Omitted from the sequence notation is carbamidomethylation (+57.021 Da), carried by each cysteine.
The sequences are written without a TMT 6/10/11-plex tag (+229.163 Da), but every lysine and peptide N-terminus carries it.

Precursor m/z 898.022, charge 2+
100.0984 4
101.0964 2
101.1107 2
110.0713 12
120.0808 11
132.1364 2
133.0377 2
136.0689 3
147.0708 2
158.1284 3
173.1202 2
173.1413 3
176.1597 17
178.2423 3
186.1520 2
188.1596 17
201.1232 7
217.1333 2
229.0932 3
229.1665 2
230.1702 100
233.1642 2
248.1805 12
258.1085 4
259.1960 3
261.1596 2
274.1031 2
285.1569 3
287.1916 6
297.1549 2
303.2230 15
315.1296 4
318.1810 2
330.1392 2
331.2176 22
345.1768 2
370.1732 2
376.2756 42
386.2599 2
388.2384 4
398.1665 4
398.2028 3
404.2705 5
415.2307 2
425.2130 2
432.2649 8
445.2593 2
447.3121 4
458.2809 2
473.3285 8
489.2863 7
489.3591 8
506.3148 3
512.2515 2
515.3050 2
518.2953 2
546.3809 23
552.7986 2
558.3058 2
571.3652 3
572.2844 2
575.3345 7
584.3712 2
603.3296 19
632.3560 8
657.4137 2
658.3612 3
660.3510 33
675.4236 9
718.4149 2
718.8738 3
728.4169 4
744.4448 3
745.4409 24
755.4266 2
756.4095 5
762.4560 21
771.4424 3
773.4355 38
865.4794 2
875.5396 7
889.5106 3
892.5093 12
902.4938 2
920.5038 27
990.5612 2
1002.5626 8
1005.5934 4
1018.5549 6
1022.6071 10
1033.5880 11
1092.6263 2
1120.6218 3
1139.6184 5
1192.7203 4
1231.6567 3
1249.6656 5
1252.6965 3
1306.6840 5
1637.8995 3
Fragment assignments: 376.2756 y1 +K, 489.3591 y2 +L, 546.3809 y3 +G, 675.4236 y4 +E, 762.4560 y5 +S, 875.5396 y6 +L, 1022.6071 y7 +F, 1192.7203 y9 +GL, 331.2176 b1 +T, 432.2649 b2 +T, 489.2863 b3 +G, 603.3296 b4 +N, 660.3510 b5 +G, 773.4355 b6 +L, 920.5038 b7 +F, 1033.5880 b8 +L, 1120.6218 b9 +S, 1249.6656 b10 +E, 1306.6840 b11 +G, 657.4137 y4-H2O, 744.4448 y5-H2O, 755.4266 b6-H2O, 756.4095 b6-NH3, 902.4938 b7-H2O, 1231.6567 b10-H2O, 303.2230 a1, 404.2705 a2, 575.3345 a4, 632.3560 a5, 745.4409 a6, 892.5093 a7, 1005.5934 a8, 1092.6263 a9, 889.5106 p-NH3++, 201.1232 internal LS, 229.0932 internal GNG, 233.1642 internal LF-CO, 261.1596 internal LF, 274.1031 internal SEG, 285.1569 internal NGL, 318.1810 internal GLF, 330.1392 internal TGNG, 120.0808 F immonium, 230.1702 cleaved tag
First choice: TTGNGLFLSEGLK [high, 99%]
Monoisotopic mass: 1794.0293 Da
Share of listed intensity explained: 72%
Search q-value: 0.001
From protein: Alpha-1-antitrypsin (SERPINA1, P01009)
Position in protein: 137-149
Protein's organism: Homo sapiens
Specificity: one end was not made by the enzyme
Residues the ladder does not order: none

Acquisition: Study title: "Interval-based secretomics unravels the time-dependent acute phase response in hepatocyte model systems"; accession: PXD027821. Sample species: Homo sapiens. Conditions of this sample: material: secretome (cell culture supernatant). Digest: trypsin. Data acquired on Q Exactive.